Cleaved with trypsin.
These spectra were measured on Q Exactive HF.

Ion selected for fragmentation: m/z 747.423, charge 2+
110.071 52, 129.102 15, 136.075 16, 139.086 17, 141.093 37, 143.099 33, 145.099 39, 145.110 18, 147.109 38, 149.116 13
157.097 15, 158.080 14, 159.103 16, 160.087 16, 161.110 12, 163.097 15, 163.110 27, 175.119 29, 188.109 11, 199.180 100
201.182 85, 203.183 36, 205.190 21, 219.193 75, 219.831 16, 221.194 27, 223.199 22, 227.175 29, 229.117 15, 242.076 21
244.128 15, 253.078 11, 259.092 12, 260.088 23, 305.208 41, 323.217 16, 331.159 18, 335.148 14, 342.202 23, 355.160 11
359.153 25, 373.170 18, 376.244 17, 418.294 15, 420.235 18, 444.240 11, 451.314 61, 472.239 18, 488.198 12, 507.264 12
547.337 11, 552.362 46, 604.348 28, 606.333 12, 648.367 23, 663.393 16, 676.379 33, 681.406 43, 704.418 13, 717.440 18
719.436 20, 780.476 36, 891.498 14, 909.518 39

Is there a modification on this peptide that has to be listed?
Modified: yes (an iTRAQ 8-plex tag on K11).

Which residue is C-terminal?
K = lysine.

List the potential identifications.
LIDSGVEVETK(itraq8)
Conf.: 99%
Alternatives: none in contention

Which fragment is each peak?
199.180,a2
227.175,b2
242.076,int(DSG-H2O)
244.128,int(SGV)
260.088,int(DSG)
342.202,b3
359.153,int(DSGV)
373.170,int(IDSG)
451.314,y1
552.362,y2
663.393,y3-H2O
681.406,y3
780.476,y4
909.518,y5

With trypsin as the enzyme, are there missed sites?
Missed cleavages: none.

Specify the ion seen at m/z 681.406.
The ion observed at m/z 681.406 is y3. It represents the last 3 residues (ETK), charge 1+.